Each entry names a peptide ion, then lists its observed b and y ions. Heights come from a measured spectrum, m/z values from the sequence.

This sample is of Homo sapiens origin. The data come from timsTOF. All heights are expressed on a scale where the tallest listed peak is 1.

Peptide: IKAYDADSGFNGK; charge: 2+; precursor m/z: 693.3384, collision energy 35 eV
BEGIN PEAKS
	465.246 1.00 = y4
	522.267 0.62 = y5
	609.299 0.96 = y6
	777.378 0.30 = b7
	864.410 0.41 = b8
	1239.564 0.35 = b12
	1272.585 0.20 = y12
END PEAKS

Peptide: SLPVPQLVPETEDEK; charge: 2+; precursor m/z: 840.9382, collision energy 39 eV
BEGIN PEAKS
	276.155 0.33 = y2
	298.176 0.60 = b3
	391.182 0.40 = y3
	397.245 1.00 = b4
	494.297 0.46 = b5
	621.273 0.29 = y5
	622.356 0.28 = b6
	735.440 0.23 = b7
	750.315 0.54 = y6
	834.508 0.32 = b8
	847.368 0.90 = y7
	946.436 0.12 = y8
	1059.521 0.19 = y9
	1060.604 0.29 = b10
	1187.579 0.36 = y10
	1284.632 0.40 = y11
	1383.700 0.52 = y12
	1405.721 0.29 = b13
	1480.753 0.28 = y13
END PEAKS

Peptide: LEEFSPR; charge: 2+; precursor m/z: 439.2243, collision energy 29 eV
BEGIN PEAKS
	243.134 1.00 = b2
	359.204 0.64 = y3
	506.272 0.34 = y4
	635.315 0.84 = y5
	764.357 0.86 = y6
END PEAKS

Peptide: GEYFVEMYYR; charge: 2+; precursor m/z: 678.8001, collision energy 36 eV
BEGIN PEAKS
	350.135 0.22 = b3
	497.203 0.35 = b4
	501.246 0.17 = y3
	596.271 0.34 = b5
	632.286 0.33 = y4
	761.329 0.35 = y5
	860.397 1.00 = y6
	1007.466 0.28 = y7
	1170.529 0.14 = y8
END PEAKS

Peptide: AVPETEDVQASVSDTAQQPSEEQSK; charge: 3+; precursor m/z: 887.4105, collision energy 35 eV
BEGIN PEAKS
	268.166 1.00 = b3
	397.208 0.55 = b4
	491.246 0.94 = y4
	804.373 0.81 = y7
	932.432 0.22 = y8
	969.452 0.31 = b9
	1060.491 0.50 = y9
	1127.521 0.27 = b11
	1245.559 0.72 = y23++
	1347.602 0.32 = y12
	1434.634 0.41 = y13
END PEAKS

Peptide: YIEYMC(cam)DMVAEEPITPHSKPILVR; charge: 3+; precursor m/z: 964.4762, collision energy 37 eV
BEGIN PEAKS
	406.197 1.00 = b3
	523.827 0.74 = y9++
	569.261 0.42 = b4
	700.301 0.29 = b5
	808.462 0.44 = y14++
	843.981 0.56 = y15++
	975.359 0.42 = b7
	1016.548 0.77 = y18++
	1046.647 0.52 = y9
	1096.564 0.35 = y19++
	1162.084 0.28 = y20++
	1243.616 0.36 = y21++
	1276.505 0.34 = b10
	1308.137 0.37 = y22++
	1309.621 0.55 = b22++
	1534.590 0.26 = b12
END PEAKS

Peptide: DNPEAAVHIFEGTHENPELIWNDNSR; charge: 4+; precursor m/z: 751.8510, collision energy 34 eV
BEGIN PEAKS
	230.077 0.50 = b2
	376.194 0.24 = y3
	396.175 0.41 = y6++
	452.717 0.47 = y7++
	474.233 0.38 = b9++
	491.221 0.40 = y4
	527.210 0.14 = b5
	547.767 0.31 = b10++
	598.247 0.19 = b6
	605.264 0.91 = y5
	622.307 0.35 = y10++
	697.315 0.28 = b7
	743.850 0.44 = y12++
	791.343 1.00 = y6
	834.374 0.20 = b8
	881.395 0.35 = b16++
	904.427 0.32 = y7
	947.458 0.10 = b9
	994.443 0.19 = b18++
	1017.511 0.18 = y8
	1029.469 0.17 = y17++
	1050.985 0.42 = b19++
	1086.011 0.25 = y18++
	1107.527 0.33 = b20++
	1154.541 0.17 = y19++
	1204.075 0.73 = y20++
	1243.607 0.22 = y10
	1275.112 0.37 = y22++
	1357.650 0.14 = y11
END PEAKS

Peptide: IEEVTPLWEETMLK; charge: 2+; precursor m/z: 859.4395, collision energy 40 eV
BEGIN PEAKS
	260.197 0.57 = y2
	372.177 0.40 = b3
	471.245 0.87 = b4
	492.285 0.49 = y4
	572.293 0.70 = b5
	750.370 0.58 = y6
	936.450 0.37 = y7
	968.509 0.46 = b8
	1146.586 1.00 = y9
	1247.634 0.85 = y10
	1346.702 0.47 = y11
END PEAKS

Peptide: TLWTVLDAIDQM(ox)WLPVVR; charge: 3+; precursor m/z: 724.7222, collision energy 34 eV
BEGIN PEAKS
	274.187 0.42 = y2
	373.256 0.47 = y3
	385.240 0.36 = y6++
	470.309 0.65 = y4
	502.266 0.42 = b4
	522.787 1.00 = y8++
	583.393 0.69 = y5
	636.842 0.36 = y10++
	672.361 0.40 = y11++
	714.419 0.35 = b6
	769.472 0.41 = y6
	900.483 0.79 = b8
	916.507 0.70 = y7
	979.514 0.43 = y16++
	1044.566 0.55 = y8
	1159.593 0.52 = y9
	1343.714 0.42 = y11
END PEAKS

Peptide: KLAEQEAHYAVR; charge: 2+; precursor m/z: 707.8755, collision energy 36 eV
BEGIN PEAKS
	274.187 0.63 = y2
	345.224 0.43 = y3
	442.266 0.34 = b4
	508.288 0.42 = y4
	570.325 0.91 = b5
	645.347 0.67 = y5
	699.367 0.61 = b6
	716.384 0.19 = y6
	770.404 0.33 = b7
	845.426 0.44 = y7
	907.463 0.19 = b8
	973.485 0.23 = y8
	1070.526 1.00 = b9
	1102.528 0.23 = y9
	1141.564 0.26 = b10
	1173.565 0.32 = y10
	1286.649 0.30 = y11
END PEAKS

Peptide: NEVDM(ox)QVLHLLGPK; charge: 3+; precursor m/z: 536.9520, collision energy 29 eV
BEGIN PEAKS
	414.271 0.52 = y4
	527.355 0.49 = y5
	576.334 1.00 = y10++
	664.414 0.39 = y6
	683.382 0.64 = y12++
	1004.625 0.69 = y9
END PEAKS

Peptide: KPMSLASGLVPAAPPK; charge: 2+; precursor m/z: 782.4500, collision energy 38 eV
BEGIN PEAKS
	341.218 1.00 = y3
	357.195 0.36 = b3
	580.345 0.34 = y6
	628.349 0.46 = b6
	679.414 0.52 = y7
	849.519 0.33 = y9
	885.486 0.35 = b9
	936.551 0.20 = y10
	984.555 0.37 = b10
	1007.588 0.32 = y11
	1120.672 0.24 = y12
	1152.645 0.17 = b12
	1223.682 0.17 = b13
END PEAKS